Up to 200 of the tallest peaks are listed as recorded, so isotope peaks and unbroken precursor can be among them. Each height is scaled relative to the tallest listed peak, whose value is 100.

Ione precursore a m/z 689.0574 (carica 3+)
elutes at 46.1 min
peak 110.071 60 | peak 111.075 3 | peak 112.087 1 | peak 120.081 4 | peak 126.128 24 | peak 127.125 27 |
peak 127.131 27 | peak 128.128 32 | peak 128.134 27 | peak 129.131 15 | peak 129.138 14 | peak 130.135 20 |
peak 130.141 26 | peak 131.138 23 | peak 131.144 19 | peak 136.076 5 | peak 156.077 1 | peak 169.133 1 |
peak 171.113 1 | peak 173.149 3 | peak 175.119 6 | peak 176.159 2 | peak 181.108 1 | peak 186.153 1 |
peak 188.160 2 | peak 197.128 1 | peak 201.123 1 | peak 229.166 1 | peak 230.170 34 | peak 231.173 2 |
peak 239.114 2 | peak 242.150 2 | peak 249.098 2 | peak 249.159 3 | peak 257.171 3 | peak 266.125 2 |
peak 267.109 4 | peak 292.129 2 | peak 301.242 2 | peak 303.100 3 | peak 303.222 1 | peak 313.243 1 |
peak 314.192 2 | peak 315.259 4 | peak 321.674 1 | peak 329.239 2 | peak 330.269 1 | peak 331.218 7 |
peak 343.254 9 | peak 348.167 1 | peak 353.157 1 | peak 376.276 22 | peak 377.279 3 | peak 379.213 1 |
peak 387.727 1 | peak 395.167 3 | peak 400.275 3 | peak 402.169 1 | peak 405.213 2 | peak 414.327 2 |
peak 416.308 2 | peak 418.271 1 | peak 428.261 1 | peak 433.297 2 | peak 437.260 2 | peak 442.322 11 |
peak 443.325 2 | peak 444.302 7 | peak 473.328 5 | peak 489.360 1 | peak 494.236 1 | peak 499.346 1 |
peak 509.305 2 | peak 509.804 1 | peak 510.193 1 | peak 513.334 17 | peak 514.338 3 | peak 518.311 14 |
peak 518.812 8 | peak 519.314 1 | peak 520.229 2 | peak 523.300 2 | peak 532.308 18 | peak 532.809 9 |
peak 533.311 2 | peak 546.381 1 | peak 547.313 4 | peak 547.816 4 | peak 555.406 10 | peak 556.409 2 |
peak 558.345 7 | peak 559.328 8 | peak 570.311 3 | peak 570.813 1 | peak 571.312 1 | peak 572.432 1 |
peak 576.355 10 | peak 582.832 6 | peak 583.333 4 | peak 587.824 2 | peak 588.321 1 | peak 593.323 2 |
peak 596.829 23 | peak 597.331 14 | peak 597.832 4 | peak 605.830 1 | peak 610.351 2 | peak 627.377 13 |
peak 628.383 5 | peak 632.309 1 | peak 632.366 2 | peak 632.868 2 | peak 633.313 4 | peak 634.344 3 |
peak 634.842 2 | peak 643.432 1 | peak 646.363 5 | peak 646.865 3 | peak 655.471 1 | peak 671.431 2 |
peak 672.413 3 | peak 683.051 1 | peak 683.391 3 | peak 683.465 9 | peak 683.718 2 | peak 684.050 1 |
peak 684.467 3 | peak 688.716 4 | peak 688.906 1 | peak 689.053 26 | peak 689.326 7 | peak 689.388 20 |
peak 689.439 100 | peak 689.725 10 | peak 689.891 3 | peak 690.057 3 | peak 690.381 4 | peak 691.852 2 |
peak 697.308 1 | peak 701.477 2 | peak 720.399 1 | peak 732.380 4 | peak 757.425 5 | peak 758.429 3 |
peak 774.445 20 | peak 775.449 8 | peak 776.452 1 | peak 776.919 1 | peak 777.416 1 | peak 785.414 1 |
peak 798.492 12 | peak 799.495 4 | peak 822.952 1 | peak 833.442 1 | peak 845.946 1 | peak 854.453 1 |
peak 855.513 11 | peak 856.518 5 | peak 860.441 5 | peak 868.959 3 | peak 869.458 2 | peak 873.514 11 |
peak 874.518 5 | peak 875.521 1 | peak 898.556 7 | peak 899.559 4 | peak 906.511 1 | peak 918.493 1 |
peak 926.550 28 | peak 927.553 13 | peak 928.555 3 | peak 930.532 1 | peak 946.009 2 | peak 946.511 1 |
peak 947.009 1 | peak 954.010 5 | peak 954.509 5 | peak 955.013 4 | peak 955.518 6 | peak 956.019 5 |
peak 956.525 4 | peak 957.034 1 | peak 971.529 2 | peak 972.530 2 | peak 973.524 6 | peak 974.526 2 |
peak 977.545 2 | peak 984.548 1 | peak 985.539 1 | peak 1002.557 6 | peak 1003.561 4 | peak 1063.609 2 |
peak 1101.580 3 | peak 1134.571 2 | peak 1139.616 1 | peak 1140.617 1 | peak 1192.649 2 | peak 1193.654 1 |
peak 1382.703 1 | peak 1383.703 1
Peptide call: (+229.16)-LVLQN(+0.98)GAHEVFNHK(+229.16)
Probability correct: 99%
Lower-ranked matches: none
Modified residues: a TMT 6/10/11-plex tag on the N-terminus, deamidation on N5 and a TMT 6/10/11-plex tag on K14
Calculated mass: 2064.1522 Da
Share of listed intensity explained: 68%
Cleavages seen: 13 of 13
Neutral mass: 2064.150 Da
Marked peaks:
- 110.071: immonium H
- 111.075: immonium H+i
- 120.081: immonium F
- 126.128: reporter
- 127.125: reporter
- 127.131: reporter
- 128.128: reporter
- 128.134: reporter
- 129.131: reporter
- 129.138: reporter
- 130.135: reporter
- 130.141: reporter
- 131.138: reporter
- 131.144: reporter
- 230.170: cleaved tag
- 231.173: cleaved tag+i
- 239.114: internal HE-CO
- 242.150: internal LQ
- 249.098: internal HE-H2O
- 257.171: y2(2+)
- 266.125: internal GAH
- 267.109: internal HE
- 314.192: y3(2+)
- 315.259: a1
- 343.254: b1
- 376.276: y1
- 377.279: y1+i
- 379.213: y4-NH3(2+)
- 387.727: y4(2+)
- 395.167: internal GAHE
- 414.327: a2
- 437.260: y5(2+)
- 442.322: b2
- 443.325: b2+i
- 513.334: y2
- 514.338: y2+i
- 523.300: b8-H2O(2+)
- 532.308: b8(2+)
- 532.809: b8(2+)+i
- 533.311: b8(2+)+2i
- 555.406: b3
- 556.409: b3+i
- 570.311: y7(2+)
- 570.813: y7(2+)+i
- 571.312: y7(2+)+2i
- 587.824: b9-H2O(2+)
- 588.321: b9-H2O(2+)+i
- 596.829: b9(2+)
- 597.331: b9(2+)+i
- 597.832: b9(2+)+2i
- 605.830: y8(2+)
- 610.351: y3-NH3
- 627.377: y3
- 628.383: y3+i
- 634.344: y9(2+)
- 634.842: y9(2+)+i
- 646.363: b10(2+)
- 646.865: b10(2+)+i
- 655.471: a4
- 683.051: p-H2O(3+)
- 683.465: b4
- 684.467: b4+i
- 689.053: p(3+)
- 689.388: p(3+)+i
- 689.725: p(3+)+2i
- 690.057: p(3+)+3i
- 691.852: y10(2+)
- 757.425: y4-NH3
- 758.429: y4-NH3+i
- 774.445: y4
- 775.449: y4+i
- 776.452: y4+2i
- 776.919: b12(2+)
- 777.416: b12(2+)+i
- 798.492: b5
- 799.495: b5+i
- 855.513: b6
- 856.518: b6+i
- 873.514: y5
- 874.518: y5+i
- 875.521: y5+2i
- 898.556: a7
- 899.559: a7+i
- 926.550: b7
- 927.553: b7+i
- 928.555: b7+2i
- 984.548: y6-H2O
- 985.539: y6-NH3
- 1002.557: y6
- 1003.561: y6+i
- 1063.609: b8
- 1139.616: y7
- 1140.617: y7+i
- 1192.649: b9
- 1193.654: b9+i
- 1382.703: y10
- 1383.703: y10+i

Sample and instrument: Biological source: Mus musculus. Conditions of this sample: strain: C57BL/6N; sex: male and female mixed in TMT set. enzyme=trypsin. Instrument: Orbitrap Exploris 240; fragmentation: HCD.